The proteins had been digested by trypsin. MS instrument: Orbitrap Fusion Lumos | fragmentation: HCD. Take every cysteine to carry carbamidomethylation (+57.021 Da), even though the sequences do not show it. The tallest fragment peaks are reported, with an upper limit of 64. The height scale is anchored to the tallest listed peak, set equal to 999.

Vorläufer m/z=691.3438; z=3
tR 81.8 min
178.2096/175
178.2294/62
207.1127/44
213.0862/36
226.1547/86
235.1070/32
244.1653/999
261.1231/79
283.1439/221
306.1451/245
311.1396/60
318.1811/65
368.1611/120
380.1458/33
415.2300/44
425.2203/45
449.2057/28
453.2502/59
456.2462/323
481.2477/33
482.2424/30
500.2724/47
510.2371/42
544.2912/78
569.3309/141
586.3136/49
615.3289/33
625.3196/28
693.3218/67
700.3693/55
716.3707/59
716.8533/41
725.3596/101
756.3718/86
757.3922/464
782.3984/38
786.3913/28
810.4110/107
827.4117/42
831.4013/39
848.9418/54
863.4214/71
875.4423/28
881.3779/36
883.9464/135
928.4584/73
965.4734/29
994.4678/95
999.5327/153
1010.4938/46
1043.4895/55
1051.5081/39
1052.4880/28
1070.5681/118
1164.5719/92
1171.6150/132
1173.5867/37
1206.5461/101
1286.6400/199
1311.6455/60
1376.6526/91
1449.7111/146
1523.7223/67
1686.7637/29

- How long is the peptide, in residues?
  Number of residues: 18.

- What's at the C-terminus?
  Lysine (K)

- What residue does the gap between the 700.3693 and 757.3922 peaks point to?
  A residue mass of 57.0215, that of glycine (G), matches the observed gap of 57.0229.

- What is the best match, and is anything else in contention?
  AAYFGIYDTAK[GG]GMLPDPK
Chance of being right: 99%

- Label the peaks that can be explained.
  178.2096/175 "unknown"
178.2294/62 "unknown"
207.1127/44 "AY-CO internal"
213.0862/36 "PD internal"
226.1547/86 "y2-H2O"
235.1070/32 "AY internal"
244.1653/999 "y2"
261.1231/79 "unknown"
283.1439/221 "YF-CO internal"
306.1451/245 "b3"
311.1396/60 "YF internal"
318.1811/65 "FGI internal"
368.1611/120 "YFG internal"
380.1458/33 "YDT internal"
415.2300/44 "TAK[GG] internal"
425.2203/45 "unknown"
449.2057/28 "GIYD internal"
453.2502/59 "unknown"
456.2462/323 "y4"
481.2477/33 "YFGI internal"
482.2424/30 "a5"
500.2724/47 "y8(2+)"
510.2371/42 "b5"
544.2912/78 "K[GG]GML internal"
569.3309/141 "y5"
586.3136/49 "y10(2+)"
615.3289/33 "unknown"
625.3196/28 "unknown"
693.3218/67 "unknown"
700.3693/55 "y6"
716.3707/59 "unknown"
716.8533/41 "y12-NH3(2+)"
725.3596/101 "y12(2+)"
756.3718/86 "unknown"
757.3922/464 "y7"
782.3984/38 "unknown"
786.3913/28 "b7"
810.4110/107 "y14(2+)"
827.4117/42 "unknown"
831.4013/39 "unknown"
848.9418/54 "unknown"
863.4214/71 "unknown"
875.4423/28 "y15-NH3(2+)"
881.3779/36 "unknown"
883.9464/135 "y15(2+)"
928.4584/73 "unknown"
965.4734/29 "y16(2+)"
994.4678/95 "unknown"
999.5327/153 "y8"
1010.4938/46 "unknown"
1043.4895/55 "unknown"
1051.5081/39 "unknown"
1052.4880/28 "unknown"
1070.5681/118 "y9"
1164.5719/92 "unknown"
1171.6150/132 "y10"
1173.5867/37 "unknown"
1206.5461/101 "unknown"
1286.6400/199 "y11"
1311.6455/60 "unknown"
1376.6526/91 "unknown"
1449.7111/146 "y12"
1523.7223/67 "unknown"
1686.7637/29 "unknown"

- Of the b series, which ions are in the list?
  b3, b5 and b7.

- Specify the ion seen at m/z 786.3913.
  m/z 786.3913 represents b7, namely the first 7 residues (AAYFGIY), charge 1+.

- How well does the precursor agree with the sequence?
  Calc. m/z 691.3434, error +0.5 ppm.

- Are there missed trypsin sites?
  Missed cleavages: none.